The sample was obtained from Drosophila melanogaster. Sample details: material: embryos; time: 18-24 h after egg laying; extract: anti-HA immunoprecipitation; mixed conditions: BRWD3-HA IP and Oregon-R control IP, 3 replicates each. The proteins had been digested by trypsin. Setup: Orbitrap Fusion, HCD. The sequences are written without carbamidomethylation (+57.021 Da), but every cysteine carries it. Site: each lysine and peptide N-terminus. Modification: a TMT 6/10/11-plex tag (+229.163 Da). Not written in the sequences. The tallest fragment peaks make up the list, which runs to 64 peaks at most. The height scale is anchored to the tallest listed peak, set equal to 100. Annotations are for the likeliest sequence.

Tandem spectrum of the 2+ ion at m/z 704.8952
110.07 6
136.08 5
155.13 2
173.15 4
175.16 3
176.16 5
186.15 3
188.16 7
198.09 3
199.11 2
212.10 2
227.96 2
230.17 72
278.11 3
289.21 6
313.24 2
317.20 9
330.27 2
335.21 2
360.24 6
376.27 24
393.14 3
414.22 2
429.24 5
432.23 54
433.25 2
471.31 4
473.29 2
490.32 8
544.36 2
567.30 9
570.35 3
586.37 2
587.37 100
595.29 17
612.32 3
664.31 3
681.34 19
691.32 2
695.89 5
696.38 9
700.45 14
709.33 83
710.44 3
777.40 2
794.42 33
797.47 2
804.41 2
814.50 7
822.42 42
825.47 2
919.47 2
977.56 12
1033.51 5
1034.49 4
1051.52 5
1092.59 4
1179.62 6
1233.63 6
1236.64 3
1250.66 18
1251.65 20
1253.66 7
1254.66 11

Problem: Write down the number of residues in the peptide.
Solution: Number of residues: 8.

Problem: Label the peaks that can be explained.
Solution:
y1 +K	376.27
y2 +N	490.32
y3 +P	587.37
y4 +L	700.45
y5 +N	814.50
y6 +Y	977.56
y7 +D	1092.59
b1 +S	317.20
b2 +D	432.23
b3 +Y	595.29
b4 +N	709.33
b5 +L	822.42
b6 +P	919.47
b7 +N	1033.51
y2-17	473.29
y3-17	570.35
y5-17	797.47
b2-18	414.22
b4-18	691.32
b5-18	804.41
a1	289.21
a3	567.30
a4	681.34
a5	794.42
p-18^2+	695.89
p-17^2+	696.38
internal PN	212.10
internal YN	278.11
internal DYN	393.14
immonium Y	136.08
cleaved tag	230.17

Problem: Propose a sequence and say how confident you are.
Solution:
1. SDYNLPNK (0.99)

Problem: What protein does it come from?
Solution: Valine--tRNA ligase (ValRS, A0A0B4KF06), residues 917 to 924; it is shared, with other genes numbering 1.

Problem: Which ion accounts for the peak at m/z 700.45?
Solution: m/z 700.45 is assigned as y4, that is, the last 4 residues (LPNK), charge 1+.

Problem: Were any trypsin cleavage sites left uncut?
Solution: None were missed.